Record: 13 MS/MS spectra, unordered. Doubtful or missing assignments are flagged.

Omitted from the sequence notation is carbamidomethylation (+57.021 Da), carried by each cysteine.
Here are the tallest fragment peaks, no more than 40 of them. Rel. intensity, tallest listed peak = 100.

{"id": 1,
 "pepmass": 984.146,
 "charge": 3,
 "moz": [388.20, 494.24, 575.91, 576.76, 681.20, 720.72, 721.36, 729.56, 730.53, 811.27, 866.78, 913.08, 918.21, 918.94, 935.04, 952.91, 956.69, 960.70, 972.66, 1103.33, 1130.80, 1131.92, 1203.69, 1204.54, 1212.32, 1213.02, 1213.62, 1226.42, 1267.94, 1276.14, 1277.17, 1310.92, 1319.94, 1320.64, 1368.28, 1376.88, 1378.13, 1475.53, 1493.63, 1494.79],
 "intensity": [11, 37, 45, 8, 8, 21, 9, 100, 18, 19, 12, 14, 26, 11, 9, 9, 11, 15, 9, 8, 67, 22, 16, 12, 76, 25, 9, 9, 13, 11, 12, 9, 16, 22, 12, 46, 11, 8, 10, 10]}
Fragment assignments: 388.20: y3 +GRR | 494.24: y8^2+ | 575.91: y9^2+ +Y | 729.56: y12^2+ +PPI | 811.27: y13^2+ +Y | 1130.80: y19^2+ | 1212.32: y20^2+ +Y | 1276.14: y21^2+ +Q | 1319.94: y22^2+ +S | 1376.88: y23^2+ +N | 918.21: y23^3+ | 1493.63: b13 | 1310.92: b23^2+ or y22-H2O^2+ | 1494.79: b13 isotope
Best match: VVNSQYGTQPQQYPPIYPSHYDGRR (99%)

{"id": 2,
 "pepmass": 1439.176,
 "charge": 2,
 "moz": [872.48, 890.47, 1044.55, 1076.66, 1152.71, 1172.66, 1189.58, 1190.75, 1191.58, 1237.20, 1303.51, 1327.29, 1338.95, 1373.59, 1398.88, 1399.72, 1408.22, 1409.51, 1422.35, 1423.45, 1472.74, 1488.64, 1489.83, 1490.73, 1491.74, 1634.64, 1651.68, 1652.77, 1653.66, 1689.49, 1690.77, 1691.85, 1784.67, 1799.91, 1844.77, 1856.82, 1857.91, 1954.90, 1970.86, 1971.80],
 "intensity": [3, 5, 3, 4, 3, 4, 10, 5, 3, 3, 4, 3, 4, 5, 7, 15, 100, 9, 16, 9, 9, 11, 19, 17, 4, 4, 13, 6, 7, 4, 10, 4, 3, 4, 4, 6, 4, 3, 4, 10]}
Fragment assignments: 1076.66: y9 | 1189.58: y10 +I | 1488.64: y13 +PSD | 1651.68: y14 +Y | 872.48: y7-H2O | 1172.66: y10-NH3 | 1373.59: y12-H2O | 1634.64: y14-NH3 | 1237.20: y21-H2O^2+ | 1784.67: b16-NH3 | 1970.86: b18-NH3 | 1190.75: y10 isotope | 1652.77: y14 isotope
Best match: SVSLTCM[+15.9949]INGFYPSDISVEWEKNGK (60%)

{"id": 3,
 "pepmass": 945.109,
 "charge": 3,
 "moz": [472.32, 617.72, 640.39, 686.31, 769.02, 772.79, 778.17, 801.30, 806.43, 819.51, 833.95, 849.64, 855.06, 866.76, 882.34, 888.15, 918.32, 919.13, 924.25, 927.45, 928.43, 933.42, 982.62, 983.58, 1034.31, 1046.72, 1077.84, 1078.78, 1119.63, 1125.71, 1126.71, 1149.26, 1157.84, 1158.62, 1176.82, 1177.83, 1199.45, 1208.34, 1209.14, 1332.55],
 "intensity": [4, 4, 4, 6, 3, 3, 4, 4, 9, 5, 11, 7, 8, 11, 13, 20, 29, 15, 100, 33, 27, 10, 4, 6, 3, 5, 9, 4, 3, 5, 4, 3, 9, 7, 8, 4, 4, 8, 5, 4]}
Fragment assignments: 819.51: y7 | 982.62: y8 +Y | 1119.63: y9 +H | 778.17: y13^2+ | 1034.31: y17^2+ | 1077.84: y18^2+ +S | 1157.84: y19^2+ +C | 1208.34: y20^2+ +T | 855.06: y21^3+ +F | 888.15: y22^3+ +V | 640.39: b11^2+ | 769.02: y13-H2O^2+ | 1332.55: b12-H2O
Best match: GDVFTCSVM[+15.9949]HEALHNHYTQKSISR (85%)

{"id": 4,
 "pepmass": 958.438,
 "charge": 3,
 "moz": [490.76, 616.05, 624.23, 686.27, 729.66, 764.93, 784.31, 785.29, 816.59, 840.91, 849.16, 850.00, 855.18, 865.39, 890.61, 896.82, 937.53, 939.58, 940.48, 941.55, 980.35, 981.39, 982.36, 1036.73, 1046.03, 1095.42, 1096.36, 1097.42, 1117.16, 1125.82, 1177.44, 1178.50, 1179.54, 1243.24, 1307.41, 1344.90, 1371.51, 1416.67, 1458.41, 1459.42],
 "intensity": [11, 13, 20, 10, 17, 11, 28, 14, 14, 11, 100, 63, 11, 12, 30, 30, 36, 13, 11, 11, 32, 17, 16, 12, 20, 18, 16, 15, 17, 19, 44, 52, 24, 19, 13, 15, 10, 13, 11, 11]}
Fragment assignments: 624.23: y5 | 784.31: y6 +C | 980.35: y8 +PV | 490.76: y8^2+ | 1095.42: y9 +D | 764.93: y14^2+ | 849.16: y16^2+ +PA | 1177.44: b12 | 1416.67: b15 +PAA | 816.59: b18^2+ +SGA | 1125.82: b23^2+ | 865.39: y7-H2O | 785.29: y6 isotope | 981.39: y8 isotope
Best match: SVPAHGTTLNAQPAASGAM[+15.9949]DPVCSM[+15.9949]QSR (90%)

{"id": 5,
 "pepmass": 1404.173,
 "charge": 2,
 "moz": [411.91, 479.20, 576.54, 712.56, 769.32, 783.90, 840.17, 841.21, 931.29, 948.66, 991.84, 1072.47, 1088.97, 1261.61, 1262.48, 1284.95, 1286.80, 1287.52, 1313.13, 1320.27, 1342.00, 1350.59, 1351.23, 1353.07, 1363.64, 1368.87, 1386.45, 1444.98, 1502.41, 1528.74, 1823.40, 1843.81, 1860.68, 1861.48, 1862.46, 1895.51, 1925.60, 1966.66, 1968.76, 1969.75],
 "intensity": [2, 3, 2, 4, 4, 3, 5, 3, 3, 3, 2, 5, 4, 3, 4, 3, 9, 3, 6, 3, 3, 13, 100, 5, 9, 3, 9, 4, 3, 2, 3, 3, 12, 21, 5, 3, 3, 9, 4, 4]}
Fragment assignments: none made
Best match: unknown

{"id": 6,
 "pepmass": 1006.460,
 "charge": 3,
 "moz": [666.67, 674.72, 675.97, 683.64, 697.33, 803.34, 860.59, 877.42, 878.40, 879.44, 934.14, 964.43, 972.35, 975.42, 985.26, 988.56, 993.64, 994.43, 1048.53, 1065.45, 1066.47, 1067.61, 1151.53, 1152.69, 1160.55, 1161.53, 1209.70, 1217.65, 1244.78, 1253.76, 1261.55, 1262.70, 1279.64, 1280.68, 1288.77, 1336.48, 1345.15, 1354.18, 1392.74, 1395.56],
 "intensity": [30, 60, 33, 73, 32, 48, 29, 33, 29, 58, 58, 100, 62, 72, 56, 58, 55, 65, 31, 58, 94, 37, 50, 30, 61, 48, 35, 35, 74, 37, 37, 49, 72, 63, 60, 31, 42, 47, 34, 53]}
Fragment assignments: none made
Best match: unknown

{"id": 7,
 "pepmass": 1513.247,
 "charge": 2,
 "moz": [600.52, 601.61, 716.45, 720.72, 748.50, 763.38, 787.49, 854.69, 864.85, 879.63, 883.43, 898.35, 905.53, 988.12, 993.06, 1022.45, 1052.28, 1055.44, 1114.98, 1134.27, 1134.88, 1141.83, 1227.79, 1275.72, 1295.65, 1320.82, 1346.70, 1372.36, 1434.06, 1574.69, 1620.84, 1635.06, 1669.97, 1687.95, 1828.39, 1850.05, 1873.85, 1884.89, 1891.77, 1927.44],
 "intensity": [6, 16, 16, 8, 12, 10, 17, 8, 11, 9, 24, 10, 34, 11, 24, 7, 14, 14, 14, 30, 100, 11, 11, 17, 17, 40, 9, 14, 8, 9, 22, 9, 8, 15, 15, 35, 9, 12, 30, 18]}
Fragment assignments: 1134.88: y11 | 1320.82: y13 +SV | 1434.06: y14 +L | 1850.05: y18 | 1052.28: y21^2+ +PGV | 1891.77: b20 | 905.53: b10-H2O | 1574.69: b17-H2O | 1687.95: b18-H2O | 1873.85: b20-H2O | 763.38: b8-H2O or y7
Best match: SM[+15.9949]SETGTAAAPGVSSELLSVAAQTLLSSDTK (60%)

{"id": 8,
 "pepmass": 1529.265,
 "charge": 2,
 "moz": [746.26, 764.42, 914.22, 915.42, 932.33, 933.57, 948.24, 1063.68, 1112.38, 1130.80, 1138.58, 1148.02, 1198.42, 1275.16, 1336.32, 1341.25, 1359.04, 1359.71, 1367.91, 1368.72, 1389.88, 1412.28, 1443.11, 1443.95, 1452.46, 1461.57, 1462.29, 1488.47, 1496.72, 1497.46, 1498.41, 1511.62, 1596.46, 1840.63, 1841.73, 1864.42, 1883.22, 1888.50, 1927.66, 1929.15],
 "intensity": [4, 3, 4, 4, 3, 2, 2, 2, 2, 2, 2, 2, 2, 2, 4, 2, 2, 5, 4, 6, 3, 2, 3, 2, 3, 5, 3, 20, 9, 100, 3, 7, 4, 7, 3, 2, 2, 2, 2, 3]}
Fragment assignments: 1596.46: y16 | 1840.63: y18 +PF | 1063.68: y21^2+ +PTS | 764.42: b9 | 932.33: b11 +PA | 1461.57: b16 | 1359.04: y28-H2O^2+ | 1443.11: y30-H2O^2+ | 746.26: b9-H2O | 914.22: b11-H2O | 1841.73: y18 isotope
Best match: GPPAPATATPAPTSPFPSATAGSM[+15.9949]TYSLVAPK (90%)

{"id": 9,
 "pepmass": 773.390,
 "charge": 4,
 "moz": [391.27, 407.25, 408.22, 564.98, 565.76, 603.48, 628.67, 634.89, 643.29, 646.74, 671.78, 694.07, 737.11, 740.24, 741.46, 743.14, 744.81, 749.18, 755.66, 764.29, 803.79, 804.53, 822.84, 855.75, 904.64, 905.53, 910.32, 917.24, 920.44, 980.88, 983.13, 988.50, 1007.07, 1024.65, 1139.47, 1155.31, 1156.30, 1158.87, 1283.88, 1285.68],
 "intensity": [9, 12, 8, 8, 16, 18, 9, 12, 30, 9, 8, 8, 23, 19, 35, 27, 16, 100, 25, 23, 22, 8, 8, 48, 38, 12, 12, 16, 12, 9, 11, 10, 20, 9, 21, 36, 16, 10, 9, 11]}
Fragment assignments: 565.76: y10^2+ | 743.14: y13^2+ +PEK | 904.64: y16^2+ +PPE | 603.48: y16^3+ | 988.50: y26^3+ | 1155.31: b10 | 803.79: b14^2+ | 917.24: b16^2+ +PE | 980.88: b17^2+ +K | 910.32: b24^3+ | 694.07: y13-H3PO4^2+ | 564.98: y15-H2O^3+ | 855.75: y15^2+ or y16-H3PO4^2+ | 749.18: precursor-H3PO4^4+ | 1156.30: b10 isotope
Best match: KQQQLEEEAAKPPEPEKPVS[+79.9663]PPPIESK (55%); else KQQQLEEEAAKPPEPEKPVSPPPIES[+79.9663]K (35%)

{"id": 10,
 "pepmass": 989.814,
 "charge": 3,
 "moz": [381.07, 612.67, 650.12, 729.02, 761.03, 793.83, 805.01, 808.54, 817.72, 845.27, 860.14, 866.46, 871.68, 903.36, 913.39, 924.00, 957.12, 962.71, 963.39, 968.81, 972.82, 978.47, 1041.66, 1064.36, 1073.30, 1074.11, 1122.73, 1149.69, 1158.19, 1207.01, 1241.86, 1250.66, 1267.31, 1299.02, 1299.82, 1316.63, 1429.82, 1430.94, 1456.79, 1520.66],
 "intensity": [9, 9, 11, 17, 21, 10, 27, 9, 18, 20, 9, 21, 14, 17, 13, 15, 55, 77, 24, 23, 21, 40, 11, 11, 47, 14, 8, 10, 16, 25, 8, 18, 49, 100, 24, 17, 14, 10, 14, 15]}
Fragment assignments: 1520.66: b15 | 761.03: b15^2+ | 968.81: b19^2+ | 808.54: b16-H2O^2+ or y16-H2O^2+ | 817.72: y16^2+ or b16^2+ | 1316.63: b13-H2O or y13-H2O
Best match: DPSM[+15.9949]SAITSLTVDSVISSQGTDGCPAVKK (60%)

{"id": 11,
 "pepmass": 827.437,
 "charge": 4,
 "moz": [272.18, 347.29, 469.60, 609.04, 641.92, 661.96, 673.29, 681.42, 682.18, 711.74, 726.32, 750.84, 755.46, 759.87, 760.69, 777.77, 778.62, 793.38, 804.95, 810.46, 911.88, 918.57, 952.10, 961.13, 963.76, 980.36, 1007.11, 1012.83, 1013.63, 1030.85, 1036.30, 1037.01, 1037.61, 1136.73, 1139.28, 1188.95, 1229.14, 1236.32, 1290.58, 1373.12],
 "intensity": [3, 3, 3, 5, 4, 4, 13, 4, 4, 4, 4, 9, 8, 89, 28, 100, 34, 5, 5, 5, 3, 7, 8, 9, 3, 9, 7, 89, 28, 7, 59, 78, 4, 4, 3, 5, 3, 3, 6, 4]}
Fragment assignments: none made
Best match: unassigned

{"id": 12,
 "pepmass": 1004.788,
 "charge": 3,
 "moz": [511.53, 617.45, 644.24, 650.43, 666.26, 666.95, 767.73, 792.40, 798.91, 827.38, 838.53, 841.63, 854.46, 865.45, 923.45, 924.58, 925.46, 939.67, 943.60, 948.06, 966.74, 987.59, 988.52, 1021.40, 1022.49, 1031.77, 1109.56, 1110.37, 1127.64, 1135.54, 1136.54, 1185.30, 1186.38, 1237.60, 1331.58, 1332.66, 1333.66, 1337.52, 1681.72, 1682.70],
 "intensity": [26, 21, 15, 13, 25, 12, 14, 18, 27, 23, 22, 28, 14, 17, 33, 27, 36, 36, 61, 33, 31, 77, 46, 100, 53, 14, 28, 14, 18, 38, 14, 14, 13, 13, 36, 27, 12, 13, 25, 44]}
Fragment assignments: 827.38: y7 | 1021.40: y9 +PP | 511.53: y9^2+ | 1135.54: y10 +N | 1331.58: y12 +PV | 666.26: y12^2+ | 838.53: y15^2+ +SQE | 943.60: y17^2+ +PL | 1185.30: y22^2+ | 644.24: b6 | 854.46: b8 +PL | 925.46: b9 +A | 1337.52: b13 | 1681.72: b16 +SQE | 841.63: b16^2+ | 939.67: b18^2+ +PV | 923.45: y9-H3PO4 | 617.45: y12-H3PO4^2+ | 1109.56: b11-H2O | 792.40: b16-H3PO4^2+ | 987.59: b19-H2O^2+ | 1127.64: b11 or y21-H2O^2+ | 1022.49: y9 isotope | 1110.37: b11-H2O isotope | 1136.54: y10 isotope | 1332.66: y12 isotope
Best match: HGGS[+79.9663]PQPLATTPLSQEPVNPPSEAS[+79.9663]PTR (70%); else HGGS[+79.9663]PQPLATTPLSQEPVNPPSEASPT[+79.9663]R (15%); else HGGS[+79.9663]PQPLATTPLSQEPVNPPS[+79.9663]EASPTR (5%)

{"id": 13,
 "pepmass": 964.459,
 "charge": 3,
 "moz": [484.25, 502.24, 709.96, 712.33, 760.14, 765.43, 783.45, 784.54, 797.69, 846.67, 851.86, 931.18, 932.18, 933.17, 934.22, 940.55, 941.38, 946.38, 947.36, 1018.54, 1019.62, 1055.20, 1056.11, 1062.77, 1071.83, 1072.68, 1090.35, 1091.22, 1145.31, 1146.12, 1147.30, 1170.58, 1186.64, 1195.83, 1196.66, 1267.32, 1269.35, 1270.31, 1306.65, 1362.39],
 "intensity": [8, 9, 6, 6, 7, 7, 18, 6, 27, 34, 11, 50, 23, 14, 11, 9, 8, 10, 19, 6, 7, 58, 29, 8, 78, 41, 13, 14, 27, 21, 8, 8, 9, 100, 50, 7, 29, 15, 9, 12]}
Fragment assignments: none made
Best match: no reliable match

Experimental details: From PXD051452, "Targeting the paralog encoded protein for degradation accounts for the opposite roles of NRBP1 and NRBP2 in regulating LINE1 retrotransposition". In terms of species, the sample is from Homo sapiens. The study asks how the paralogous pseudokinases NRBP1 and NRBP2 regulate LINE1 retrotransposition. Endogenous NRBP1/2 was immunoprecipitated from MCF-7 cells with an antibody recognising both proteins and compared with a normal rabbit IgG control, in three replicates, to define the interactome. CHAPS lysis, anti-NRBP1/2 or IgG immunoprecipitation on Protein G Dynabeads, 4–12% Bis-Tris gel, in-gel trypsin digestion; nanoLC C18 on LTQ Orbitrap XL (TOP5) or Orbitrap Elite (TOP25), data-dependent acquisition. The protein sample was treated with trypsin for digestion. Fragment tolerance: 0.5 m/z.